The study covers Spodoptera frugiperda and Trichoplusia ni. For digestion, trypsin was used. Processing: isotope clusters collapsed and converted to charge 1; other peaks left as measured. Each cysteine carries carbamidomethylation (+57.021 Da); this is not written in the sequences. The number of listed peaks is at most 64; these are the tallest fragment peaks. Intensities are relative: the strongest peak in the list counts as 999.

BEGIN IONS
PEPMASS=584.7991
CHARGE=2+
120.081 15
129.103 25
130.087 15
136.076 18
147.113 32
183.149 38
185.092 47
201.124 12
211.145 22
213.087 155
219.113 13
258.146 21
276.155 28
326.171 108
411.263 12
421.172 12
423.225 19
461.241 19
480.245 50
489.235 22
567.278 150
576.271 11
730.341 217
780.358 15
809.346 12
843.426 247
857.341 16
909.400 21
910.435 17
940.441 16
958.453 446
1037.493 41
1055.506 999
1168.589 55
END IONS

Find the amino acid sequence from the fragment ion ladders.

The precursor m/z of 584.7991 at charge 2+ translates to a neutral mass of 1167.584 Da.

y series, reading in from the C-terminus, initial value water plus a proton (19.018):
y1 147.113: +128.095 = K
y2 276.155: +129.042 = E
y3 423.225: +147.070 = F
y4 480.245: +57.020 = G
y5 567.278: +87.033 = S
y6 730.341: +163.063 = Y
y7 843.426: +113.085 = L/I
y8 958.453: +115.027 = D
y9 1055.506: +97.053 = P
What is left from the last y ion to MH+: 113.08 = L/I

b series, N-terminal residue first, counted from a proton (1.007):
b2 211.145: +210.138 = a gap that could be L/I + P
b3 326.171: +115.026 = D

Record: peptide IPDLYSGFEK, matched; mass 1167.581 Da, calculated. The mass differences alone cannot distinguish L from I.

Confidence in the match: 0.99
Assigned peaks: 120.081 (F immonium) | 129.103 (y1-H2O) | 130.087 (y1-NH3) | 136.076 (Y immonium) | 147.113 (y1) | 183.149 (a2) | 185.092 (PD-CO internal) | 211.145 (b2) | 213.087 (PD internal) | 258.146 (y2-H2O) | 276.155 (y2) | 326.171 (b3) | 421.172 (SGFE internal) | 423.225 (y3) | 480.245 (y4) | 489.235 (PDLY internal) | 567.278 (y5) | 576.271 (PDLYS internal) | 730.341 (y6) | 843.426 (y7) | 940.441 (y8-H2O) | 958.453 (y8) | 1037.493 (y9-H2O) | 1055.506 (y9) | 1168.589 (prec)